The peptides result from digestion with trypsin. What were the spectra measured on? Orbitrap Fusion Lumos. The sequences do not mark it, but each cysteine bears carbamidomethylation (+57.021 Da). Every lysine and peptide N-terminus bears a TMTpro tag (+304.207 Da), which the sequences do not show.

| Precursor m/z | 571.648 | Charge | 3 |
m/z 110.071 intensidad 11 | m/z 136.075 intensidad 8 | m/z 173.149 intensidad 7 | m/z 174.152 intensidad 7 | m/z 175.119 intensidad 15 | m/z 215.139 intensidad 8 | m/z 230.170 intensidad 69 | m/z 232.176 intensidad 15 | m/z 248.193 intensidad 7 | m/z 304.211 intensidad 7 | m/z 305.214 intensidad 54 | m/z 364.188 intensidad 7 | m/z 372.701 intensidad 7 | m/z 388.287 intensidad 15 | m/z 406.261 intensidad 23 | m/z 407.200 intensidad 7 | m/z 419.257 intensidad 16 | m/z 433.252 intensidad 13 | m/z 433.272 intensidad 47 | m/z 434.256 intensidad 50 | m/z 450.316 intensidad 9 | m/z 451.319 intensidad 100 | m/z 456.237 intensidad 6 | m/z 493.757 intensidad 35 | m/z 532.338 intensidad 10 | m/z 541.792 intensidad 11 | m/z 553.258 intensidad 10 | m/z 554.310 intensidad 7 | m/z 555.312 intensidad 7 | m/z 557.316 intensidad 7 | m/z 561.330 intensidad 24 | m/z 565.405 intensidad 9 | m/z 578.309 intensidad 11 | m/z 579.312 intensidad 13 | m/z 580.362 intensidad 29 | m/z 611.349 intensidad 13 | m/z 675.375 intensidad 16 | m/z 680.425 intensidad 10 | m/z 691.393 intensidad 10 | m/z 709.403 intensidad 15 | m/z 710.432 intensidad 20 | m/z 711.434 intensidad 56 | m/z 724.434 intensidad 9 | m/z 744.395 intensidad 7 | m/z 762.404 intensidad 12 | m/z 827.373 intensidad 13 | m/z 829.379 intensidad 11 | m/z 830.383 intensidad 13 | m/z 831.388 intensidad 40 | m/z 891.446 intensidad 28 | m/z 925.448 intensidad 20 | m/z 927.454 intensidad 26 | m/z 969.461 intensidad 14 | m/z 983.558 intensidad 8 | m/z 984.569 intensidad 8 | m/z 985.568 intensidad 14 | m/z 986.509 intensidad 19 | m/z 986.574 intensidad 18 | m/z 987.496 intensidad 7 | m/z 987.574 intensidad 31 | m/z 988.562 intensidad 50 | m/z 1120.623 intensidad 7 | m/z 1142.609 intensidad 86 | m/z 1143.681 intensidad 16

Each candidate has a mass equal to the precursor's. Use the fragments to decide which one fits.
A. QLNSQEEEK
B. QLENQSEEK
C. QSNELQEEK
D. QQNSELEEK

Choose D, QQNSELEEK.

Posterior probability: 0.99
Explained peaks:
451.319: y1
305.214: intact tag
433.272: b1
580.362: y2
891.446: b5
561.330: b2
675.375: b3
709.403: y3
762.404: b4
691.393: y3-H2O
744.395: b4-H2O
987.496: b6-NH3